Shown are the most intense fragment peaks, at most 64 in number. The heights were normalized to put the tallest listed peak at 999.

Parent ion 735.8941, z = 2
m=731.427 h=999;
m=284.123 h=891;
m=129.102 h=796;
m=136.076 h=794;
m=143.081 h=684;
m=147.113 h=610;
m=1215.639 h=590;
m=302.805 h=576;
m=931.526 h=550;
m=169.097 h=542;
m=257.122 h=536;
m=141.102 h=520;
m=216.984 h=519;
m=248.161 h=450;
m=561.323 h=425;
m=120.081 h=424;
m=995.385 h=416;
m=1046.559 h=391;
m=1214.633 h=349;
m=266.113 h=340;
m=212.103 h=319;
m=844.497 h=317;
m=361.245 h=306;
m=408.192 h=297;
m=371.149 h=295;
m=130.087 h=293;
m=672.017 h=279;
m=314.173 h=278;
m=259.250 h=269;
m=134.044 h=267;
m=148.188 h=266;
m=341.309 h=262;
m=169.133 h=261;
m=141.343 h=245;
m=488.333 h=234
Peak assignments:
- 129.102: y1-H2O
- 130.087: y1-NH3
- 143.081: b2
- 147.113: y1
- 248.161: y2
- 257.122: b3
- 284.123: int(PAD)
- 314.173: int(LAE)
- 361.245: y3
- 408.192: b5-NH3
- 561.323: y5
- 731.427: y7
- 1046.559: y10
Ranked matches:
  AANPADSLGLAELTK - confident, 99%
Molecular formula: C63H107N17O23
Share of listed intensity explained: 45%
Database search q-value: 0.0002

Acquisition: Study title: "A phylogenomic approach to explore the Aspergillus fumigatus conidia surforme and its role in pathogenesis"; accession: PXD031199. Conditions of this sample: material: conidial surface peptides (trypsin shaving); medium: potato dextrose agar. Proteins were digested with trypsin. The instrument in this experiment was Q Exactive HF.